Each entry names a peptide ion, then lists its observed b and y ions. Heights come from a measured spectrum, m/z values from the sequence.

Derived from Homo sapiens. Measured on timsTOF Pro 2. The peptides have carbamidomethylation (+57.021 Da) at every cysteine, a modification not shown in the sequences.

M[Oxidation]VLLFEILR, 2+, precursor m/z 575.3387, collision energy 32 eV
247.1111 999 b2
360.1952 657 b3
401.2871 649 y3
530.3297 671 y4
677.3981 514 y5
790.4822 835 y6
903.5662 757 y7
1002.6346 785 y8

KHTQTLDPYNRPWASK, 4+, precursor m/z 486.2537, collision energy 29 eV
234.1448 257 y2
266.1612 471 b2
305.1819 225 y3
461.2431 207 b8++
491.2613 243 y4
495.2674 165 b4
511.2643 335 y8++
559.7907 999 y9++
588.3140 203 y5
596.3151 363 b5
617.3042 684 y10++
673.8462 229 y11++
724.3701 385 y12++
726.3731 193 b12++
744.4152 311 y6
788.3994 207 y13++
824.4261 333 b7
858.4581 217 y7
1021.5214 201 y8

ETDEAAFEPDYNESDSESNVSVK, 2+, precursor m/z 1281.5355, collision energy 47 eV
333.2133 934 y3
546.2042 740 b5
617.2413 999 b6
633.3566 906 y6
764.3098 888 b7
893.3523 999 b8
1051.4902 731 y10

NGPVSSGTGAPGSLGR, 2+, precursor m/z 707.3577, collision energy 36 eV
269.1244 368 b3
345.2245 487 y3
368.1928 850 b4
455.2249 497 b5
542.2569 452 b6
586.3307 999 y6
657.3679 358 y7
700.3260 845 b8
714.3893 482 y8
757.3475 408 b9
828.3846 581 b10
872.4584 641 y10
959.4905 502 y11
1046.5225 442 y12

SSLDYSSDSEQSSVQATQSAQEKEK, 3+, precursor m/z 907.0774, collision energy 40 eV
288.1554 44 b3
403.1823 684 b4
524.7671 648 y9++
533.2930 395 y4
560.2856 666 y10++
566.2457 639 b5
624.3149 515 y11++
653.2777 644 b6
661.3515 599 y5
717.3652 768 y13++
732.3887 413 y6
760.8812 537 y14++
819.4207 497 y7
824.9105 493 y15++
855.3367 253 b8
889.4318 861 y16++
932.9478 764 y17++
947.4792 568 y8
990.4612 701 y18++
1033.9773 666 y19++
1048.5270 315 y9
1077.4933 413 y20++
1119.5641 373 y10
1159.0249 999 y21++
1216.5385 546 y22++
1247.6227 471 y11
1273.0804 595 y23++

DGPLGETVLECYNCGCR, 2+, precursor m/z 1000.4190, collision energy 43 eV
383.1925 520 b4
392.1711 563 y3
440.2140 487 b5
552.2017 372 y4
569.2566 360 b6
666.2446 643 y5
670.3043 220 b7
769.3727 415 b8
829.3080 114 y6
882.4567 520 b9
989.3386 745 y7
1011.4993 381 b10
1118.3812 999 y8
1171.5299 262 b11
1231.4653 212 y9
1330.5337 292 y10
1431.5814 334 y11
1560.6239 224 y12

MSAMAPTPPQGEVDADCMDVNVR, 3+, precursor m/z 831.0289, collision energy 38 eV
290.1169 434 b3
388.2303 410 y3
421.1574 389 b4
487.2987 569 y4
492.1945 348 b5
504.7155 672 y8++
602.3256 614 y5
690.2949 332 b7
733.3661 405 y6
852.8694 598 y15++
893.3968 401 y7
901.3958 999 y16++
1000.4460 741 y18++
1008.4237 561 y8
1012.4590 672 b10
1035.9646 720 y19++
1069.4805 340 b11
1079.4608 405 y9
1194.4878 303 y10
1198.5231 274 b12
1412.6184 581 b14

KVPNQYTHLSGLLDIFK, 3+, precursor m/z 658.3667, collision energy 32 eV
584.8091 827 b10++
635.3763 229 y5
669.8619 757 b12++
783.9174 999 b14++
831.4359 623 b7
873.4647 770 y15++
892.5139 834 y8
968.4948 388 b8
1081.5789 942 b9
1142.6569 535 y10
1243.7045 76 y11